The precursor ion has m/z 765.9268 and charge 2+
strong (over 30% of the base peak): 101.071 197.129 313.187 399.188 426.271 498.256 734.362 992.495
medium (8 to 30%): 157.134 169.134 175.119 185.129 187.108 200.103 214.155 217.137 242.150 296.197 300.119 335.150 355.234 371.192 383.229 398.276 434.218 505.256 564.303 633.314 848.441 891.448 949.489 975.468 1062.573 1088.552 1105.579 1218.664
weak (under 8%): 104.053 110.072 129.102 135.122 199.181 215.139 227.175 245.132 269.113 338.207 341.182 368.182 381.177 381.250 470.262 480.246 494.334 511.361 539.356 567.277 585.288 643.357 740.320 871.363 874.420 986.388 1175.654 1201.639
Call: LAQLITR(+0.98)TQAVC(+57.02)R, probability 45% / LAQIITR(+0.98)TQAVC(+57.02)R, probability 45%
I/L variants: identical fragment masses.
Observed mass: 1529.839 Da
Fragment assignments, assuming the first:
101.071 → Imm-Q
157.134 → a2
175.119 → y1
185.129 → b2
197.129 → internal IT-H2O
199.181 → internal LI-CO
200.103 → internal AQ
214.155 → internal QL-CO
215.139 → internal IT
227.175 → internal LI
242.150 → internal QL
313.187 → b3
335.150 → y2
355.234 → internal QLI
398.276 → a4
426.271 → b4
434.218 → y3
505.256 → y4
511.361 → a5
539.356 → b5
633.314 → y5
734.362 → y6
874.420 → y7-NH3
891.448 → y7
975.468 → y8-NH3
992.495 → y8
1088.552 → y9-NH3
1105.579 → y9
1201.639 → y10-NH3
1218.664 → y10

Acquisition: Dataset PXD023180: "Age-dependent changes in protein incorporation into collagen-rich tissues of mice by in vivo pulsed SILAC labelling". The sample comes from Mus musculus. The sample: treatment: pulsed SILAC heavy lysine diet. Digestion: trypsin. Fragmentation: HCD.